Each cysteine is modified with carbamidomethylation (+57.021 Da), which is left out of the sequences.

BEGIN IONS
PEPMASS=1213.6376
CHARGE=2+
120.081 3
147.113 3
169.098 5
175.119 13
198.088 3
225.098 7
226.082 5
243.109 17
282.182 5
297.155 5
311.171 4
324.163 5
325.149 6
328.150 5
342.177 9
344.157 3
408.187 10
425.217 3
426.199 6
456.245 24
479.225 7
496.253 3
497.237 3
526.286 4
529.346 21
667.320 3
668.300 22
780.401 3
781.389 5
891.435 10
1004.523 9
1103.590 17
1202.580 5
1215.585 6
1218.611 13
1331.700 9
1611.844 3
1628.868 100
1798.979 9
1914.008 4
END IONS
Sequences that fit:
1. QNVTANGLPSLLDVISCDAALVR | 0.99
Mods: only the fixed ones
Chemical formula: C103H176N30O35S
Calculated mass: 2425.2635 Da
Cleavages seen: 11 of 22
Fragment assignments:
y15 1628.868
b7-NH3 668.300
y5 529.346
y10 1103.590
b2 243.109
y11 1218.611
y1 175.119
y8 891.435
y9 1004.523
y12 1331.700
y17 1798.979
b3 342.177
b2-H2O 225.098
b4-NH3 426.199
b3-NH3 325.149
b8-NH3 781.389
b3-H2O 324.163
b2-NH3 226.082
internal PSLLD 526.286
b4-H2O 425.217
y15-NH3 1611.844
b7-H2O 667.320
internal TANG 344.157
b5-H2O 496.253
b8-H2O 780.401
b5-NH3 497.237

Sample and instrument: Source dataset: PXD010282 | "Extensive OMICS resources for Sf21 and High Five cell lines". The study's record names Spodoptera frugiperda and Trichoplusia ni. The sample: strain: Sf21; material: cells; extract: tryptic peptides, high pH reversed-phase prefractionated; method: MaxQuant Andromeda peak list, HCD FTMS. Peptides were generated by digestion with trypsin. Where isotope peaks gave a fragment's charge, it was converted to its singly charged m/z.